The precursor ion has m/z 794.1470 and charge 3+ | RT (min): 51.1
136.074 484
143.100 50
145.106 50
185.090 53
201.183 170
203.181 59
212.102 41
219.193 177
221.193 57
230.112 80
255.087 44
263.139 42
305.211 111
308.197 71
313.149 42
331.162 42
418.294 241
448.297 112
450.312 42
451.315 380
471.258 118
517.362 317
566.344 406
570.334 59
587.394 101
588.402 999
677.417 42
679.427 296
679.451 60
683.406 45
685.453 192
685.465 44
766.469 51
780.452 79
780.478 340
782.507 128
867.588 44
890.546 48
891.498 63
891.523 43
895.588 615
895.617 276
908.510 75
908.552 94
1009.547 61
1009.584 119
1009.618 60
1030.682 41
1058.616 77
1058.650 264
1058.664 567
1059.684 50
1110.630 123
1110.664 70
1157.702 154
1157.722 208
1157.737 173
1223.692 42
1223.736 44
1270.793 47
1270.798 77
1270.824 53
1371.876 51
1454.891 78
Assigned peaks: 451.315 = y1; 566.344 = y2; 679.427 = y3; 780.478 = y4; 1009.584 = y6; 1110.630 = y7; 1223.736 = y8; 418.294 = b1; 517.362 = b2; 588.402 = b3; 685.453 = b4; 782.507 = b5; 895.588 = b6; 1058.650 = b7; 1157.722 = b8; 1270.798 = b9; 1371.876 = b10; 891.498 = y5-NH3; 1454.891 = b11-H2O; 212.102 = TQ-H2O internal; 230.112 = TQ internal; 263.139 = YV internal; 308.197 = PPL internal; 313.149 = TTQ-H2O internal; 331.162 = TTQ internal; 471.258 = PPLY internal; 683.406 = PPLYVL internal; 136.074 = imm. Y; 305.211 = whole tag
Candidates, best first:
1. (itraq8)-LVAPPLYVLTTQTLDK(itraq8) 0.99
PTMs: an iTRAQ 8-plex tag on the N-terminus and an iTRAQ 8-plex tag on K16 | Elemental formula: C97[13C]14H186N24[15N]2O30 | Mass error: -2.0 ppm | Share of listed intensity explained: 65% | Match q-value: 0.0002 | Stretches of unproven order: T11-Q12

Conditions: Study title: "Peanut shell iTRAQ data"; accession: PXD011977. The sample was prepared from Arachis hypogaea. The proteins underwent trypsin digestion. Instrument | TripleTOF 5600.